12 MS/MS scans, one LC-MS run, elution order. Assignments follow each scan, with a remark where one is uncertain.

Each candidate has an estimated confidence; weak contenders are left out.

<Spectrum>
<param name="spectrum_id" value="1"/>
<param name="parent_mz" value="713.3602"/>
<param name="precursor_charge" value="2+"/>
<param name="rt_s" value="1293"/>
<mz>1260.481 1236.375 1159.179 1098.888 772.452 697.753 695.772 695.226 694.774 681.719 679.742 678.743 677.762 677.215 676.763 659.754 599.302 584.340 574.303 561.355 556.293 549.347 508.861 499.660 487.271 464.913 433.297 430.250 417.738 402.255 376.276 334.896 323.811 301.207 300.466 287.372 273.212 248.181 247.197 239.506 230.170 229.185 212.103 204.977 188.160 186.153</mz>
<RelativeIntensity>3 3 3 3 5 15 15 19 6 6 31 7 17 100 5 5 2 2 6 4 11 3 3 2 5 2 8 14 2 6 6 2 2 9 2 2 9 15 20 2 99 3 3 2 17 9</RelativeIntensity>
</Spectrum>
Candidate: [+229.1629]-AEGS[+79.9663]PNQGK[+229.1629]
Confidence: almost certain
Error: -0.6 ppm; Protein: Ribosome-binding protein 1 (RRBP1, Q9P2E9); Observed mass: 1424.706 Da; Order taken from the database: P5-N6
Fragment assignments: 376.276 = y1 +K[+229.1629], 433.297 = y2 +G, 561.355 = y3 +Q, 772.452 = y5 +PN, 301.207 = b1 +[+229.1629]-A, 430.250 = b2 +E, 487.271 = b3 +G, 556.293 = b4-98, 273.212 = a1, 402.255 = a2, 230.170 = intact tag

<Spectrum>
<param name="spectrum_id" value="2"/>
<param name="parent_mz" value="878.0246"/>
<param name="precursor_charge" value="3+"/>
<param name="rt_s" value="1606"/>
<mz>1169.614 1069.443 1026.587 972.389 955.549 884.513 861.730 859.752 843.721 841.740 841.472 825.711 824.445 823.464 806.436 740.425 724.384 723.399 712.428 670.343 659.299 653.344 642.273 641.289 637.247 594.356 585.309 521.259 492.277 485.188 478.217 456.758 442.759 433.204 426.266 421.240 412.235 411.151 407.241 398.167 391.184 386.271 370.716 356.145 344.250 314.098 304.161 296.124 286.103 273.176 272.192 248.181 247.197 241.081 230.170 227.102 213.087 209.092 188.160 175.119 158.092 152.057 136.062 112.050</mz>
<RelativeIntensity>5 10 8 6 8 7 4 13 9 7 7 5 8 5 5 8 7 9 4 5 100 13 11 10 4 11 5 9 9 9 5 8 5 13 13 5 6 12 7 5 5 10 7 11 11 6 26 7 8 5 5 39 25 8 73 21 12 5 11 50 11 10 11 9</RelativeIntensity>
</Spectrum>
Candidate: [+229.1629]-RGPAETAAADS[+79.9663]EPDT[+79.9663]DPEEER
Confidence: almost certain
Error: -2.2 ppm; Protein: F-box only protein 31 (FBXO31, Q5XUX0); Observed mass: 2631.052 Da; Order taken from the database: G2-E5, A9-D10, S11-D16, P17-E18
Fragment assignments: 175.119 = y1 +R, 304.161 = y2 +E, 433.204 = y3 +E, 659.299 = y5 +PE, 386.271 = b1 +[+229.1629]-R, 740.425 = b5, 370.716 = b5^2, 841.472 = b6 +T, 421.240 = b6^2, 456.758 = b7^2 +A, 492.277 = b8^2 +A, 1169.614 = b10 +AD, 585.309 = b10^2, 158.092 = y1-17, 641.289 = y5-18, 642.273 = y5-17, 972.389 = y8-98, 1069.443 = y9-98, 426.266 = b2-17, 594.356 = b4-17, 723.399 = b5-17, 823.464 = b6-18, 824.445 = b6-17, 412.235 = b6-18^2, 712.428 = a5, 209.092 = internal-EP-18, 213.087 = internal-PD, 227.102 = internal-EP, 356.145 = internal-PEE, 485.188 = internal-PEEE, 230.170 = intact tag

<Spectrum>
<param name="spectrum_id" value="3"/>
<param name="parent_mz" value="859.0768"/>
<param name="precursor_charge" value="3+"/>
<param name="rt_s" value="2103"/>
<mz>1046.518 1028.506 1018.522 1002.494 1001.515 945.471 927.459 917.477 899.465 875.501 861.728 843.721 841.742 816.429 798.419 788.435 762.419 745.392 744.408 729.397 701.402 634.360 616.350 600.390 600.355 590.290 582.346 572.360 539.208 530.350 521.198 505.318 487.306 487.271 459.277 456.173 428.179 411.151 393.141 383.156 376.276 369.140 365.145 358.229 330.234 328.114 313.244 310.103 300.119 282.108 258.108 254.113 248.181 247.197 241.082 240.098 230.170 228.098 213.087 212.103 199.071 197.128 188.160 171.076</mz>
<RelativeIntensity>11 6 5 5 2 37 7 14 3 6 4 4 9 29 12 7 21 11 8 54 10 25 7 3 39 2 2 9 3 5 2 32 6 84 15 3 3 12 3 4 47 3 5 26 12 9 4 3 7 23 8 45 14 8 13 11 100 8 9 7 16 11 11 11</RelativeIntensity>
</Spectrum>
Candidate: [+229.1629]-QEIESETTS[+79.9663]EEQIQEEK[+229.1629]
Confidence: about even
Close rivals: [+229.1629]-QEIESETT[+79.9663]SEEQIQEEK[+229.1629] - about even
Positional isomers that this scan does not fully resolve.
Protein: Versican core protein (VCAN, P13611); Observed mass: 2574.209 Da
Fragment assignments under the best match: 376.276 = y1 +K[+229.1629], 505.318 = y2 +E, 634.360 = y3 +E, 762.419 = y4 +Q, 875.501 = y5 +I, 358.229 = b1 +[+229.1629]-Q, 487.271 = b2 +E, 600.355 = b3 +I, 729.397 = b4 +E, 816.429 = b5 +S, 945.471 = b6 +E, 1046.518 = b7 +T, 487.306 = y2-18, 616.350 = y3-18, 744.408 = y4-18, 745.392 = y4-17, 582.346 = b3-18, 798.419 = b5-18, 927.459 = b6-18, 1028.506 = b7-18, 330.234 = a1, 459.277 = a2, 572.360 = a3, 701.402 = a4, 788.435 = a5, 917.477 = a6, 1018.522 = a7, 240.098 = internal-EQ-18, 258.108 = internal-EQ, 230.170 = intact tag

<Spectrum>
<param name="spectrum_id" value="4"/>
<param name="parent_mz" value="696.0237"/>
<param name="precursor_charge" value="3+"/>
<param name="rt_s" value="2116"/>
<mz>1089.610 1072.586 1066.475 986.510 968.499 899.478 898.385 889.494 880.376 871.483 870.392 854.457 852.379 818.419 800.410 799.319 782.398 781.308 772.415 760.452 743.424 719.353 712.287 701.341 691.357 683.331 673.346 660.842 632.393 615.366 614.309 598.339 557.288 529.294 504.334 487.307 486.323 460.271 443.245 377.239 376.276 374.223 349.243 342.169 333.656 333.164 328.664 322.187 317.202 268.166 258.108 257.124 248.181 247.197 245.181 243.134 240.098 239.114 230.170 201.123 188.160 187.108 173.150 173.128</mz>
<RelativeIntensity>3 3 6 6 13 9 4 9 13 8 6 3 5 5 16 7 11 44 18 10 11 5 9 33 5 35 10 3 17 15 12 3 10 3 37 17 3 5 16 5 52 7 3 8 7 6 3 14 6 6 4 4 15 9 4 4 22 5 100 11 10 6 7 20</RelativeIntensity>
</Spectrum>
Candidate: [+229.1629]-SGS[+79.9663]NGSVVSLEQQQK[+229.1629]
Confidence: almost certain
Error: -0.8 ppm; Protein: Kinesin-like protein KIF7 (KIF7, Q2M1P5); Observed mass: 2085.049 Da; Order taken from the database: S3-G5, S9-L10
Fragment assignments: 376.276 = y1 +K[+229.1629], 504.334 = y2 +Q, 632.393 = y3 +Q, 760.452 = y4 +Q, 889.494 = y5 +E, 1089.610 = y7 +SL, 317.202 = b1 +[+229.1629]-S, 374.223 = b2 +G, 712.287 = b5 +S[+79.9663]NG, 799.319 = b6 +S, 898.385 = b7 +V, 486.323 = y2-18, 487.307 = y2-17, 615.366 = y3-17, 743.424 = y4-17, 871.483 = y5-18, 1072.586 = y7-17, 443.245 = b3-98, 557.288 = b4-98, 614.309 = b5-98, 701.341 = b6-98, 781.308 = b6-18, 800.410 = b7-98, 880.376 = b7-18, 899.478 = b8-98, 986.510 = b9-98, 1066.475 = b9-18, 870.392 = a7, 173.128 = internal-SL-28, 187.108 = internal-SV, 201.123 = internal-SL, 240.098 = internal-EQ-18, 243.134 = internal-LE, 257.124 = internal-QQ, 258.108 = internal-EQ, 230.170 = intact tag

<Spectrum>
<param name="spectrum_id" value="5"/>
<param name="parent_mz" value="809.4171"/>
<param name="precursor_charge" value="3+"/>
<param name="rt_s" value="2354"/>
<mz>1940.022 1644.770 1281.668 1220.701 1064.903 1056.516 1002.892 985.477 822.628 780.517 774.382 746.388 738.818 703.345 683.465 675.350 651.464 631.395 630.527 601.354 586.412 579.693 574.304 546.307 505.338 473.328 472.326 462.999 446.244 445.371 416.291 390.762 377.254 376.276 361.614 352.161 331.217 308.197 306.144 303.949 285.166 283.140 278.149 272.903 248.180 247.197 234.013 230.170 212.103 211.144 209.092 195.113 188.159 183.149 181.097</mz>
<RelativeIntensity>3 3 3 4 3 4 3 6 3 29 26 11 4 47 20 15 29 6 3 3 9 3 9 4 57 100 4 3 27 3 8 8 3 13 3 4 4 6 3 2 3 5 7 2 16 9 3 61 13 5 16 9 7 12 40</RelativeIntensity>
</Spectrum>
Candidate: [+229.1629]-TDQEAPNASQPT[+79.9663]PPPLPK[+229.1629]
Confidence: more likely than not
Close rivals: [+229.1629]-TDQEAPNAS[+79.9663]QPTPPPLPK[+229.1629] - less likely
Positional isomers that this scan does not fully resolve.
Protein: Inactive tyrosine-protein kinase PEAK1 (PEAK1, Q9H792); Observed mass: 2425.229 Da
Fragment assignments under the best match: 376.276 = y1 +K[+229.1629], 473.328 = y2 +P, 586.412 = y3 +L, 683.465 = y4 +P, 780.517 = y5 +P, 390.762 = y5^2, 331.217 = b1 +[+229.1629]-T, 446.244 = b2 +D, 574.304 = b3 +Q, 703.345 = b4 +E, 774.382 = b5 +A, 985.477 = b7 +PN, 1056.516 = b8 +A, 546.307 = a3, 675.350 = a4, 746.388 = a5, 183.149 = internal-PL-28, 195.113 = internal-PP, 211.144 = internal-PL, 212.103 = internal-PN, 283.140 = internal-APN, 308.197 = internal-PPL, 230.170 = intact tag

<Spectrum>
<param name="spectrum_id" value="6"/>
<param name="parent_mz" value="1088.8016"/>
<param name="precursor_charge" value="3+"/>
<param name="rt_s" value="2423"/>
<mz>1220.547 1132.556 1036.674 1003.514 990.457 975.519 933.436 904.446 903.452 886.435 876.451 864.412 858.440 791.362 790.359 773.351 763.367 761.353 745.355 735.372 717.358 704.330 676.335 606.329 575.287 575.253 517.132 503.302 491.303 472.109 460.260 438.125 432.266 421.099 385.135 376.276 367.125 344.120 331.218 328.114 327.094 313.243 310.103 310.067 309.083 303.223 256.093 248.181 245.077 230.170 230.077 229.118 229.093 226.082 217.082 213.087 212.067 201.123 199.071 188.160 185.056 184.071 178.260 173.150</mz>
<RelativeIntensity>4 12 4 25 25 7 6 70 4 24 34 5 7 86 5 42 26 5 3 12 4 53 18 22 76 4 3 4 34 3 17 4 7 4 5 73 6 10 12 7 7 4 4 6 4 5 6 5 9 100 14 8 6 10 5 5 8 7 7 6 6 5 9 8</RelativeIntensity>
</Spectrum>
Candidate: [+229.1629]-TEDESLVENNDNIDETEGS[+79.9663]EEDDK[+229.1629]
Confidence: almost certain
Error: +1.9 ppm; Protein: Isoform 2 of Nuclear autoantigenic sperm protein (NASP, P49321-2); Observed mass: 3263.383 Da; Order taken from the database: N9-S19
Fragment assignments: 376.276 = y1 +K[+229.1629], 491.303 = y2 +D, 606.329 = y3 +D, 735.372 = y4 +E, 864.412 = y5 +E, 331.218 = b1 +[+229.1629]-T, 460.260 = b2 +E, 575.287 = b3 +D, 704.330 = b4 +E, 791.362 = b5 +S, 904.446 = b6 +L, 1003.514 = b7 +V, 1132.556 = b8 +E, 717.358 = y4-18, 933.436 = y6-98, 990.457 = y7-98, 1220.547 = y9-98, 773.351 = b5-18, 886.435 = b6-18, 303.223 = a1, 432.266 = a2, 676.335 = a4, 763.367 = a5, 876.451 = a6, 975.519 = a7, 199.071 = internal-ES-18, 201.123 = internal-SL, 217.082 = internal-ES, 229.093 = internal-NN, 229.118 = internal-VE, 230.077 = internal-ND, 245.077 = internal-ED, 344.120 = internal-NND, 230.170 = intact tag

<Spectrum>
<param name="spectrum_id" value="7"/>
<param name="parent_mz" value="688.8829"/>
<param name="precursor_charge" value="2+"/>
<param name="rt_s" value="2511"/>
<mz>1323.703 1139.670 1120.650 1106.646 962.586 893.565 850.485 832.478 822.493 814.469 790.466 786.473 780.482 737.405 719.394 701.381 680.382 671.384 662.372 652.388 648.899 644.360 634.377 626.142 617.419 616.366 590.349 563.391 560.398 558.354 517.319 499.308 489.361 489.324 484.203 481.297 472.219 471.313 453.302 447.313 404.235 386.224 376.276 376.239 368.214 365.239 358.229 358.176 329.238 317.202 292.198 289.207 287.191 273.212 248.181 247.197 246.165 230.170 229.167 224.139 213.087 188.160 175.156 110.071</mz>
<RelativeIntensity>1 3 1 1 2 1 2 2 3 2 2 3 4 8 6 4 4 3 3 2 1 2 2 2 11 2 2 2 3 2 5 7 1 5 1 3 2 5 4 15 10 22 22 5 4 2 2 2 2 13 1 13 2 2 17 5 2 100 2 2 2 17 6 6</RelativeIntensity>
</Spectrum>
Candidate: [+229.1629]-SS[+79.9663]LYGIAK[+229.1629]
Confidence: almost certain
Error: -0.4 ppm; Protein: DENN domain-containing protein 4C (DENND4C, Q5VZ89); Observed mass: 1375.751 Da; Order taken from the database: none
Fragment assignments: 376.276 = y1 +K[+229.1629], 447.313 = y2 +A, 560.398 = y3 +I, 617.419 = y4 +G, 780.482 = y5 +Y, 893.565 = y6 +L, 317.202 = b1 +[+229.1629]-S, 484.203 = b2 +S[+79.9663], 962.586 = y7-98, 386.224 = b2-98, 499.308 = b3-98, 662.372 = b4-98, 719.394 = b5-98, 832.478 = b6-98, 289.207 = a1, 230.170 = intact tag

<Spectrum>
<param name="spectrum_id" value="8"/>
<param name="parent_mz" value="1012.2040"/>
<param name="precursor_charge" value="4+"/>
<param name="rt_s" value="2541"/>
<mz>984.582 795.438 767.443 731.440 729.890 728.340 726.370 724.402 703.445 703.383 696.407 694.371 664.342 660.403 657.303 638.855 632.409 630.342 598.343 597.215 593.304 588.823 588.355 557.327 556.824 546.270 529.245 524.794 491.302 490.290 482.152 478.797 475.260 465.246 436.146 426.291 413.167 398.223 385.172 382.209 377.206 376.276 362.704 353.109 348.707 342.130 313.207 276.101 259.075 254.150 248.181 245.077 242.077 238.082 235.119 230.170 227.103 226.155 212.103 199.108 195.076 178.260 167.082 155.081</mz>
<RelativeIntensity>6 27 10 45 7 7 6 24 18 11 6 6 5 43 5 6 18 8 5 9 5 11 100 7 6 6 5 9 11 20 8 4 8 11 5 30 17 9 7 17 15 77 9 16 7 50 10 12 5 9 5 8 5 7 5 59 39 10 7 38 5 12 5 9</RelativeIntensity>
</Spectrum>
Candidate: [+229.1629]-M[+15.9949]LPHAPGVQM[+15.9949]QAIPEDAIPEES[+79.9663]GDEDEDDPDK[+229.1629]
Confidence: highly likely
Error: -0.8 ppm; Protein: Histone deacetylase 1 (HDAC1, Q13547); Observed mass: 4044.787 Da; Order taken from the database: P3-H4, P6-G7, M10-Q11, A12-D28
Fragment assignments: 376.276 = y1 +K[+229.1629], 491.302 = y2 +D, 588.355 = y3 +P, 703.383 = y4 +D, 377.206 = b1 +[+229.1629]-M[+15.9949], 490.290 = b2 +L, 724.402 = b4 +PH, 362.704 = b4^2, 795.438 = b5 +A, 398.223 = b5^2, 475.260 = b7^2 +PG, 524.794 = b8^2 +V, 588.823 = b9^2 +Q, 726.370 = b11^2 +M[+15.9949]Q, 426.291 = b2-64, 660.403 = b4-64, 731.440 = b5-64, 984.582 = b8-64, 696.407 = a4, 767.443 = a5, 254.150 = internal-PGV, 342.130 = internal-PED, 382.209 = internal-PGVQ, 413.167 = internal-PEDA, 529.245 = internal-PGVQM[+15.9949], 657.303 = internal-PGVQM[+15.9949]Q, 230.170 = intact tag

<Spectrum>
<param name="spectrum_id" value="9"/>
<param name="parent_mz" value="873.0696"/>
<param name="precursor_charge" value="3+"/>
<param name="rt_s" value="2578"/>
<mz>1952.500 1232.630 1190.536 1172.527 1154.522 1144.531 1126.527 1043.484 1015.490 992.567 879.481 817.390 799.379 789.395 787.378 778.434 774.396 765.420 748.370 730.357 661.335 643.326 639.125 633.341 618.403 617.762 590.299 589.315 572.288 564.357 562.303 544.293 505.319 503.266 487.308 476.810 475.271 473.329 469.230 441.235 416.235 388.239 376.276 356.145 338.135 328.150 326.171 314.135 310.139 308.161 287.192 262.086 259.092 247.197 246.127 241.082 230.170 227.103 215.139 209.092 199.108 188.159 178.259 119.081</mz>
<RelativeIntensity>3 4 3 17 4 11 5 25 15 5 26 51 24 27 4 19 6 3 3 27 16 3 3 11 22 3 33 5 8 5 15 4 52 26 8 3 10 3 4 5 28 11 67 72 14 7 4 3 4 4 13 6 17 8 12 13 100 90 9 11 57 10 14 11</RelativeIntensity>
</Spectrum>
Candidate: [+229.1629]-GESSASS[+79.9663]PEEPEEITC[+57.0215]LEK[+229.1629]
Confidence: highly likely
Error: -1.9 ppm; Protein: A-kinase anchor protein 12 (AKAP12, Q02952); Observed mass: 2616.187 Da; Order taken from the database: S7-E13
Fragment assignments: 376.276 = y1 +K[+229.1629], 505.319 = y2 +E, 618.403 = y3 +L, 778.434 = y4 +C[+57.0215], 879.481 = y5 +T, 992.567 = y6 +I, 287.192 = b1 +[+229.1629]-G, 416.235 = b2 +E, 503.266 = b3 +S, 590.299 = b4 +S, 661.335 = b5 +A, 748.370 = b6 +S, 487.308 = y2-18, 1232.630 = y8-18, 572.288 = b4-18, 643.326 = b5-18, 730.357 = b6-18, 817.390 = b7-98, 1043.484 = b9-98, 1172.527 = b10-98, 388.239 = a2, 475.271 = a3, 562.303 = a4, 633.341 = a5, 199.108 = internal-PE-28, 209.092 = internal-PE-18, 215.139 = internal-IT, 227.103 = internal-PE, 241.082 = internal-EE-18, 259.092 = internal-EE, 262.086 = internal-TC[+57.0215], 338.135 = internal-PEE-18, 356.145 = internal-PEE, 469.230 = internal-PEEI, 230.170 = intact tag

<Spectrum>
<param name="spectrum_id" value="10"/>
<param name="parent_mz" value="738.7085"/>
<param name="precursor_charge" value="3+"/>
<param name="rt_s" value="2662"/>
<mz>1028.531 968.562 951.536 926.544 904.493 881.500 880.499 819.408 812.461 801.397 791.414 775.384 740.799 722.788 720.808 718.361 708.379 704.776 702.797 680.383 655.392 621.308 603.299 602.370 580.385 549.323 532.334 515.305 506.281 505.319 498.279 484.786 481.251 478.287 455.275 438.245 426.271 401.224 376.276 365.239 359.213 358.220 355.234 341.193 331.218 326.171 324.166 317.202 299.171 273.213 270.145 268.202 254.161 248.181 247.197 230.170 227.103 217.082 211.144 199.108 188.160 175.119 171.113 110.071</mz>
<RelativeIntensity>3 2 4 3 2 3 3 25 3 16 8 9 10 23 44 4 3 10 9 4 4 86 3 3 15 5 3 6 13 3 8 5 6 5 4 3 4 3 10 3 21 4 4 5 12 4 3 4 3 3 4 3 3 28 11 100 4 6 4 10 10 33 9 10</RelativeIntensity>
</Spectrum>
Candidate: [+229.1629]-EFDPTITDASLS[+79.9663]LPSRR
Confidence: about even
Close rivals: [+229.1629]-EFDPTITDAS[+79.9663]LSLPSRR - about even
Positional isomers that this scan does not fully resolve.
Protein: Caldesmon (CALD1, Q05682); Observed mass: 2213.104 Da
Fragment assignments under the best match: 175.119 = y1 +R, 331.218 = y2 +R, 515.305 = y4 +PS, 359.213 = b1 +[+229.1629]-E, 506.281 = b2 +F, 621.308 = b3 +D, 718.361 = b4 +P, 819.408 = b5 +T, 401.224 = y3-17, 498.279 = y4-17, 968.562 = y9-98, 484.786 = y9-98^2, 603.299 = b3-18, 801.397 = b5-18, 478.287 = a2, 791.414 = a5, 341.193 = internal-PSR, 230.170 = intact tag

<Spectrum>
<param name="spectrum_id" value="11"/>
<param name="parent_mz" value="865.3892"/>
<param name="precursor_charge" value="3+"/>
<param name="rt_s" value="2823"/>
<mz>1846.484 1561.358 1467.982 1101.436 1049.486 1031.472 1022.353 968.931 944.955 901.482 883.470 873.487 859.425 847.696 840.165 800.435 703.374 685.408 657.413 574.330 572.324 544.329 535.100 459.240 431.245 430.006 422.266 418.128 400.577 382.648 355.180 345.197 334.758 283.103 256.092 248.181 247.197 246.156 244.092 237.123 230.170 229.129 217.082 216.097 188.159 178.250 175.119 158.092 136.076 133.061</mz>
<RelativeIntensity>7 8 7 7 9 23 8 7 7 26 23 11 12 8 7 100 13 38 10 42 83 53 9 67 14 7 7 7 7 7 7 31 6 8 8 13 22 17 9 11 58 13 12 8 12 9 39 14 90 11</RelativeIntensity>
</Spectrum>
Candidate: [+229.1629]-DNLLDTYSADQGDSS[+79.9663]EGGTLAR
Confidence: about even
Close rivals: [+229.1629]-DNLLDTYSADQGDS[+79.9663]SEGGTLAR - about even; [+229.1629]-DNLLDTYS[+79.9663]ADQGDSSEGGTLAR - less likely
Positional isomers that this scan does not fully resolve.
Protein: Sulfhydryl oxidase 2 (QSOX2, Q6ZRP7); Observed mass: 2593.146 Da
Fragment assignments under the best match: 175.119 = y1 +R, 246.156 = y2 +A, 574.330 = y6, 703.374 = y7 +E, 345.197 = b1 +[+229.1629]-D, 459.240 = b2 +N, 572.324 = b3 +L, 685.408 = b4 +L, 800.435 = b5 +D, 901.482 = b6 +T, 158.092 = y1-17, 229.129 = y2-17, 859.425 = y9-98, 1031.472 = y11-98, 883.470 = b6-18, 431.245 = a2, 544.329 = a3, 657.413 = a4, 873.487 = a6, 216.097 = internal-GGT, 217.082 = internal-DT, 244.092 = internal-DQ, 136.076 = immonium Y, 230.170 = intact tag

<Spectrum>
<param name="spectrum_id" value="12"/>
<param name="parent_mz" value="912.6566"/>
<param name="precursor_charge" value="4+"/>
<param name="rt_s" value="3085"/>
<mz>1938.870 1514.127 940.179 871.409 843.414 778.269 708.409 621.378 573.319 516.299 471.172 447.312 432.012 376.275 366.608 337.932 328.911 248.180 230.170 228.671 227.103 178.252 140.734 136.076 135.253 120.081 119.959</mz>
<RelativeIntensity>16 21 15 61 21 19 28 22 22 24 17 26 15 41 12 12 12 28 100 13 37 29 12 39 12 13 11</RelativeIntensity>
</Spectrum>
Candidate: [+229.1629]-GTGAGGDS[+79.9663]GPEEDYLSLGAEAC[+57.0215]NFM[+15.9949]QSSSAK[+229.1629]
Confidence: about even
Observed mass: 3646.597 Da
Fragment assignments: 376.275 = y1 +K[+229.1629], 447.312 = y2 +A, 621.378 = y4 +SS, 708.409 = y5 +S, 516.299 = b4, 573.319 = b5 +G, 871.409 = b9-98, 227.103 = internal-PE, 471.172 = internal-PEED, 120.081 = immonium F, 136.076 = immonium Y, 230.170 = intact tag

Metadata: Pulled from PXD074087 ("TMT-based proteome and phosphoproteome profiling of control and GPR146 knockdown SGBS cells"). The specimen is from Homo sapiens. Conditions of this sample: strain: SGBS; material: preadipocyte cells; extract: TiO2-enriched phosphopeptides; multiplexed conditions: control and GPR146 knockdown, 3 replicates each. Peptides were produced with trypsin as the protease. Setup: Orbitrap Fusion Lumos, HCD.